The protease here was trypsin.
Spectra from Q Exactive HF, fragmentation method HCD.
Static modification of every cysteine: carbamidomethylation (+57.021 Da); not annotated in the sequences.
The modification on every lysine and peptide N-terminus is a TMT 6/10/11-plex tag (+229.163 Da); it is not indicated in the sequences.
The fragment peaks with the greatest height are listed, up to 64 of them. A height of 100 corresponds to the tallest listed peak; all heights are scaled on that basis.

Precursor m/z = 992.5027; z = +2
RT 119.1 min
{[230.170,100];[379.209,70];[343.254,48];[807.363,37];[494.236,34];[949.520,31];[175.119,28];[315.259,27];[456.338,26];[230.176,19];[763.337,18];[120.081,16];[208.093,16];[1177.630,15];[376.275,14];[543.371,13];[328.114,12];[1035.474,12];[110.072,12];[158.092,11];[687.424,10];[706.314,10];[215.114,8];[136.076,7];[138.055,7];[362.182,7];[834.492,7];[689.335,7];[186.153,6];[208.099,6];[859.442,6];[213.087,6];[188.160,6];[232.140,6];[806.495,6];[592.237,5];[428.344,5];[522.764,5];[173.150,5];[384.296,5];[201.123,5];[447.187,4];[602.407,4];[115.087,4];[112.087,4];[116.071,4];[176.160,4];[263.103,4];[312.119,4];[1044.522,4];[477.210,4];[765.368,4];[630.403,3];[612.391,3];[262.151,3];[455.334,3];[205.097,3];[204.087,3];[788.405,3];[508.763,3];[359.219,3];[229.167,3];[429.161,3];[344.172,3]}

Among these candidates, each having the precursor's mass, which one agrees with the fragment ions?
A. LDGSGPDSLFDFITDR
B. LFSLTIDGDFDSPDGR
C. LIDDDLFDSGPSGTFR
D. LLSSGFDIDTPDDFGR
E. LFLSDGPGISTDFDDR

Chosen: D (LLSSGFDIDTPDDFGR). Totals of matched b and y ions: 2 for A, 3 for B, 3 for C, 15 for D and 2 for E.

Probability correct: 99%
Annotated peaks:
m/z 112.087: imm(R-NH3)
m/z 120.081: imm(F)
m/z 158.092: y1-NH3
m/z 175.119: y1
m/z 201.123: int LS
m/z 205.097: int GF
m/z 213.087: int PD
m/z 215.114: y2-NH3
m/z 230.170: tag ion
m/z 232.140: y2
m/z 263.103: int FD
m/z 315.259: a1
m/z 328.114: int PDD
m/z 343.254: b1
m/z 362.182: y3-NH3
m/z 379.209: y3
m/z 428.344: a2
m/z 429.161: int DTPD
m/z 456.338: b2
m/z 477.210: y4-NH3
m/z 494.236: y4
m/z 543.371: b3
m/z 592.237: y5-NH3
m/z 602.407: a4
m/z 612.391: b4-H2O
m/z 630.403: b4
m/z 687.424: b5
m/z 706.314: y6
m/z 806.495: a6
m/z 807.363: y7
m/z 834.492: b6
m/z 949.520: b7
m/z 1035.474: y9
m/z 1177.630: b9